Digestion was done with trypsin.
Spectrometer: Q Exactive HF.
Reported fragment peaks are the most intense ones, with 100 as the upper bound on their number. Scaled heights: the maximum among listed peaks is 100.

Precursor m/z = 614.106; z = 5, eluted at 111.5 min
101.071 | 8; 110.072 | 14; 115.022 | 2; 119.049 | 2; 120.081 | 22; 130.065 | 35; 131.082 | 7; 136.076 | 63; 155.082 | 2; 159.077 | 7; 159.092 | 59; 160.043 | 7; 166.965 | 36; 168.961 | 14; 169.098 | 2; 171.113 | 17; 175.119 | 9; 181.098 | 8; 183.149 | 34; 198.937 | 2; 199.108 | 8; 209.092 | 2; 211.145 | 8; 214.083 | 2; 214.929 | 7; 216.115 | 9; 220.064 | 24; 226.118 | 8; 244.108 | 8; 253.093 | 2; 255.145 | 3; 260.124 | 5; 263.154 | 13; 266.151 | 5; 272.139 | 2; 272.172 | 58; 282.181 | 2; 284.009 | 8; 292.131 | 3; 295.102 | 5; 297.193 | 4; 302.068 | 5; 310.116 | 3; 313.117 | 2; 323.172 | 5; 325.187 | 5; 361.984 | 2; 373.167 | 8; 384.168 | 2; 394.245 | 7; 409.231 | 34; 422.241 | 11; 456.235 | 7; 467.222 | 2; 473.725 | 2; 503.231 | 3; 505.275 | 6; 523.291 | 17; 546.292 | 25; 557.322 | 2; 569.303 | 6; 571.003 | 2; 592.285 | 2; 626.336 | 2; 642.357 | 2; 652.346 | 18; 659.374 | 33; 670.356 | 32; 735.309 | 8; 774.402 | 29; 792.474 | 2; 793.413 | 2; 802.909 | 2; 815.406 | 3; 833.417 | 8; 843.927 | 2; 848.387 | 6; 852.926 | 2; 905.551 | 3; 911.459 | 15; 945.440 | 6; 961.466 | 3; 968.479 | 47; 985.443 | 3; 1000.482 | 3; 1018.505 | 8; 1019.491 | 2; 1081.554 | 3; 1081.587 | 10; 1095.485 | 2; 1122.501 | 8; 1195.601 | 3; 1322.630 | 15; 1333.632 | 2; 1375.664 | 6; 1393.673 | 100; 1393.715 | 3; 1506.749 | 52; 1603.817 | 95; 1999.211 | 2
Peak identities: y_1 +R at 175.119; y_2 +P at 272.172; y_3 +H at 409.231; y_4 +H at 546.292; y_5 +I at 659.374; y_6 +D at 774.402; y_7 +H at 911.459; y_7++ at 456.235; y_8 +G at 968.479; y_9 +L at 1081.554; y_12 +N(-nh3)GS at 1322.630; y_13 +A at 1393.673; y_14 +I at 1506.749; y_15 +P at 1603.817; y_16++ +T at 852.926; b_2 +TP at 199.108; b_6 at 523.291; b_7 +F at 670.356; b_8 +Y at 833.417; b_9 +Q at 961.466; b_10 +G at 1018.505; y_2-NH3 at 255.145; y_5-NH3 at 642.357; y_13-H2O at 1375.664; y_15-H2O++ at 793.413; y_16-H2O++ at 843.927; b_2-H2O at 181.098; b_6-H2O at 505.275; b_7-H2O at 652.346; b_8-H2O at 815.406; b_10-H2O at 1000.482; a_2 at 171.113; int(SA-CO) at 131.082; int(SA) at 159.077; int(PA) at 169.098; int(PI-CO) at 183.149; int(PI) at 211.145; int(GW-CO) at 216.115; int(PAG) at 226.118; int(GW) at 244.108; int(HD) at 253.093; int(SAT) at 260.124; int(PPA) at 266.151; int(PIA) at 282.181; int(YQ) at 292.131; int(GHD) at 310.116; int(AN(-nh3)GS) at 313.117; int(PPAG) at 323.172; int(PAGV) at 325.187; int(PPAGV) at 422.241; imm Q at 101.071; imm H at 110.072; imm F at 120.081; imm Y at 136.076; imm W at 159.092
Sequence: TPPAGVFYQGWSATPIAN(-nh3)GSLGHDIHHPR (0.70); alternatively something else (0.30)
Precursor neutral mass: 3065.494 Da